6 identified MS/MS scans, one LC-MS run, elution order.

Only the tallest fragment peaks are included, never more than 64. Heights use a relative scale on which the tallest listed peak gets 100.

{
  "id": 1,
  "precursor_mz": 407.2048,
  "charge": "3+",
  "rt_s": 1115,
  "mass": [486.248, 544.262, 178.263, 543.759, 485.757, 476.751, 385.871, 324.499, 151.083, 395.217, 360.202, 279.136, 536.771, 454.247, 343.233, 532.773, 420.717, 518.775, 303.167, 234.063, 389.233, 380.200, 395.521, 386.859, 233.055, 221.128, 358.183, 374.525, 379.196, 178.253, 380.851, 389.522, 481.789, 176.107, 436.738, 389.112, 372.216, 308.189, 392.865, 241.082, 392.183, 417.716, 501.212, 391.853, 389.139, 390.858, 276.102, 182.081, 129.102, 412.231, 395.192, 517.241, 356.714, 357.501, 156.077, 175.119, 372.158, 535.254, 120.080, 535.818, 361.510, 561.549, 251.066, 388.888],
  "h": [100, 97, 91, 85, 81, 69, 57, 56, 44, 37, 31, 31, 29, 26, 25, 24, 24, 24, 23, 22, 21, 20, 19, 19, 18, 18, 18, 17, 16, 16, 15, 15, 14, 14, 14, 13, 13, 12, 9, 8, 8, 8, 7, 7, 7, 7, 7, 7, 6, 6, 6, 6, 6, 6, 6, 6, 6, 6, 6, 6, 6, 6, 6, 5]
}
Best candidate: FTHDQIM(ox)RR
Estimated probability: 0.99
Annotated peaks:
* 486.25 = y7^2
* 385.87 = prec-CH4SO^3
* 324.50 = y7^3
* 360.20 = y5^2
* 536.77 = y8^2
* 454.25 = y7-CH4SO^2
* 221.13 = a2
* 358.18 = a3
* 417.72 = y6^2
* 501.21 = b4
* 175.12 = y1
* 120.08 = imm(F)

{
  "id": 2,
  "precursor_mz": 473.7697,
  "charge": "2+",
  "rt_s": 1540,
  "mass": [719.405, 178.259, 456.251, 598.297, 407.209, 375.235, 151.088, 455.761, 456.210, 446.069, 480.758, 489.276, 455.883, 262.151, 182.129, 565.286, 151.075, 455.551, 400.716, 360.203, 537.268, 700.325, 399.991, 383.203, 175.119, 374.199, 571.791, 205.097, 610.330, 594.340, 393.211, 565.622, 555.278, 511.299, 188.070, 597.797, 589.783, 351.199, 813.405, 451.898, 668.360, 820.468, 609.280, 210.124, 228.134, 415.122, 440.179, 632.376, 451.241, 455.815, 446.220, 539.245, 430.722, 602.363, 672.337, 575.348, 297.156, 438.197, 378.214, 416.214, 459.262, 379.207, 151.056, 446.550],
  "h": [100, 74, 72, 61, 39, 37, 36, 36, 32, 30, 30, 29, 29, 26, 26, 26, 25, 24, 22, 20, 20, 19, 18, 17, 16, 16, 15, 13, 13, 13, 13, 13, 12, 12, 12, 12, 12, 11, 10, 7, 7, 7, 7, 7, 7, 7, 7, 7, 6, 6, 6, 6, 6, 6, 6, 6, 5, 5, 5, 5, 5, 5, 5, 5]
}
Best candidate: QVSGTVISR
Estimated probability: 0.99
Annotated peaks:
* 719.41 = y7
* 375.24 = y3
* 456.21 = b5-NH3
* 262.15 = y2
* 360.20 = y7^2
* 175.12 = y1
* 555.28 = b6-NH3
* 351.20 = y7-H2O^2
* 668.36 = b7-NH3
* 210.12 = b2-H2O
* 228.13 = b2
* 632.38 = y6
* 575.35 = y5
* 297.16 = b3-H2O

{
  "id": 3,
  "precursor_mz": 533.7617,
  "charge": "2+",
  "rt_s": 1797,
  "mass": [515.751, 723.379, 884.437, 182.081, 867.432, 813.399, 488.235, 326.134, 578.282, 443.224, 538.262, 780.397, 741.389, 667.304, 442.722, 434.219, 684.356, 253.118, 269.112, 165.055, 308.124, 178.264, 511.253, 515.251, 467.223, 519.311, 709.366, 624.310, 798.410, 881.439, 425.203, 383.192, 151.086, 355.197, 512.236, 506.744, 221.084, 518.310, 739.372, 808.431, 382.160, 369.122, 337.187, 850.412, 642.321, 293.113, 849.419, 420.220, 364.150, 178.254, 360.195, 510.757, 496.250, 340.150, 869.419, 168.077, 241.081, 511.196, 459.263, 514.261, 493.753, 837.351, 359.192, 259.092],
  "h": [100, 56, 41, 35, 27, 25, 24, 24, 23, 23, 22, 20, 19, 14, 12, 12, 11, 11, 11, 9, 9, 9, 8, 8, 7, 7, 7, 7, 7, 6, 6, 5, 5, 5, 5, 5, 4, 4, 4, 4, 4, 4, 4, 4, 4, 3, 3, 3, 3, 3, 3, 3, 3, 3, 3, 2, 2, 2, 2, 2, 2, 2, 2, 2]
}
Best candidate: EEVRQVGSY
Estimated probability: 0.99
Annotated peaks:
* 723.38 = b6-H2O
* 182.08 = y1
* 867.43 = b8-H2O
* 326.13 = y3
* 443.22 = b8^2
* 780.40 = b7-H2O
* 741.39 = b6
* 434.22 = b8-H2O^2
* 269.11 = y2
* 308.12 = y3-H2O
* 709.37 = y6
* 624.31 = b5-H2O
* 798.41 = b7
* 425.20 = y4
* 808.43 = y7
* 642.32 = b5
* 496.25 = b4-H2O
* 340.15 = b3-H2O
* 241.08 = b2-H2O
* 514.26 = b4
* 259.09 = b2

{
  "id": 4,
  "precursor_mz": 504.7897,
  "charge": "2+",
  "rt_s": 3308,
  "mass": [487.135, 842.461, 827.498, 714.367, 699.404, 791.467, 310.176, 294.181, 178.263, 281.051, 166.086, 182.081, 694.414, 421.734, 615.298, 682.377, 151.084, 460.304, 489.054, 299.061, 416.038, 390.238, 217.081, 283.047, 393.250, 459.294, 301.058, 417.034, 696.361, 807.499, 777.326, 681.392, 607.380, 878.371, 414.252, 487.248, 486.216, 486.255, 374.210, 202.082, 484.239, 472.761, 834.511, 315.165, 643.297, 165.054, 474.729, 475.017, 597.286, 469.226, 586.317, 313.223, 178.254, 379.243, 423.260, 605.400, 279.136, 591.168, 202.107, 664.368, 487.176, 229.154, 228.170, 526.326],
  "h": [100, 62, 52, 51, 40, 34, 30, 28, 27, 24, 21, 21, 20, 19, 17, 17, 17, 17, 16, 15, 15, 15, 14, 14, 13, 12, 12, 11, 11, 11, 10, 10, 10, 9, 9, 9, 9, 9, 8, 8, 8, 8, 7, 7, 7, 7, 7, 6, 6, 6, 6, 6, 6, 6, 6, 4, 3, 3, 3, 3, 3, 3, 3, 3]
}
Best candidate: SNLSLALKY
Estimated probability: 0.99
Annotated peaks:
* 827.50 = b8
* 699.40 = b7
* 310.18 = y2
* 182.08 = y1
* 694.41 = y6
* 682.38 = b7-NH3
* 807.50 = y7
* 681.39 = b7-H2O
* 607.38 = y5
* 414.25 = b8^2
* 202.08 = b2
* 315.17 = b3
* 586.32 = b6
* 313.22 = int ALK
* 423.26 = y3
Apparently also in the isolation window: SEGELVVKF [z=2] - y1 166.09, b2 217.08, y2 294.18, y3 393.25, y5 605.40, b6 615.30, b7 714.37, y7 791.47, b8 842.46

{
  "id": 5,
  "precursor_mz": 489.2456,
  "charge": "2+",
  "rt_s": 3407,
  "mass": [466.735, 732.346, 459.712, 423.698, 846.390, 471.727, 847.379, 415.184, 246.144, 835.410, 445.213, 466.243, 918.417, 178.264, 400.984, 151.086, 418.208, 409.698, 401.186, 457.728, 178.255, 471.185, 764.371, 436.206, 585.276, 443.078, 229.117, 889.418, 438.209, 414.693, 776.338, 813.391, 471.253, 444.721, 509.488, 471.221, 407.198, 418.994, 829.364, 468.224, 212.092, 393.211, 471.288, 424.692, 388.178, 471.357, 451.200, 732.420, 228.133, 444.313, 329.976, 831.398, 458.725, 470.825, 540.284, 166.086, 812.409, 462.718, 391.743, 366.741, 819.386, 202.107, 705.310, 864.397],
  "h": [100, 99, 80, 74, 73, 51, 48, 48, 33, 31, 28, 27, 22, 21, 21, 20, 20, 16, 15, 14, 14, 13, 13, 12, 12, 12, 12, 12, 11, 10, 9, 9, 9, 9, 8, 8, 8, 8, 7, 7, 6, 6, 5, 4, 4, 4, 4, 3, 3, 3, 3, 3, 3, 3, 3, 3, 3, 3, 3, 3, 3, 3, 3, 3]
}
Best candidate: AAASHFFNL
Estimated probability: 0.99
Annotated peaks:
* 732.35 = b7
* 423.70 = b8^2
* 846.39 = b8
* 415.18 = b8-NH3^2
* 246.14 = y2
* 835.41 = y7
* 445.21 = y8-NH3^2
* 418.21 = y7^2
* 409.70 = y7-NH3^2
* 764.37 = y6
* 585.28 = b6
* 229.12 = y2-NH3
* 889.42 = y8-NH3
* 438.21 = b5
* 414.69 = b8-H2O^2
* 444.72 = y8-H2O^2
* 829.36 = b8-NH3
* 393.21 = y3
* 228.13 = y2-H2O
* 540.28 = y4

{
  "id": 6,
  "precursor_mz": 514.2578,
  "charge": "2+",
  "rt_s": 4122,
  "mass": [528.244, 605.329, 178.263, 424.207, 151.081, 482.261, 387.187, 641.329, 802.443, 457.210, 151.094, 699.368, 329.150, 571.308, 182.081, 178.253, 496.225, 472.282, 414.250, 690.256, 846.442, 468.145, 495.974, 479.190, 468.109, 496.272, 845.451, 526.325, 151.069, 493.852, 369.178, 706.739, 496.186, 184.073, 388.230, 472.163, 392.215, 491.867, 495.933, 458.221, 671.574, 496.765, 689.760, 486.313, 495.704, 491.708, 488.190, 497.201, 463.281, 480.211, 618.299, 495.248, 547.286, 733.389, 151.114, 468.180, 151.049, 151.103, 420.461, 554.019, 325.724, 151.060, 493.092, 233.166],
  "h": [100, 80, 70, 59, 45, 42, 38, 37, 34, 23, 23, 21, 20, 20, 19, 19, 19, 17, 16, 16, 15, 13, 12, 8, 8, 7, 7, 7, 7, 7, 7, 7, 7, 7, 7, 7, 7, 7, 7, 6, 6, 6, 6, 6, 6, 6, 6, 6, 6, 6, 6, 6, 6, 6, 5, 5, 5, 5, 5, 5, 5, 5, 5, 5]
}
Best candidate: SEAVIAQFY
Estimated probability: 0.99
Annotated peaks:
* 528.24 = y4
* 482.26 = b5-H2O
* 387.19 = b4
* 641.33 = y5
* 457.21 = y3
* 699.37 = b7
* 329.15 = y2
* 571.31 = b6
* 182.08 = y1
* 846.44 = b8
* 369.18 = b4-H2O

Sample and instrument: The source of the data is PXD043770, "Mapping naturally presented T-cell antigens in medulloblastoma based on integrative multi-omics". The sample originates from Homo sapiens. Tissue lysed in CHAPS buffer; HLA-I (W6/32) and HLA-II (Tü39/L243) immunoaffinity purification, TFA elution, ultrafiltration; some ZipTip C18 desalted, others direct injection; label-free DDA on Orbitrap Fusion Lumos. The samples were not digested with a protease. The fragmentation method was CID, and the measurements were made on Orbitrap Fusion Lumos.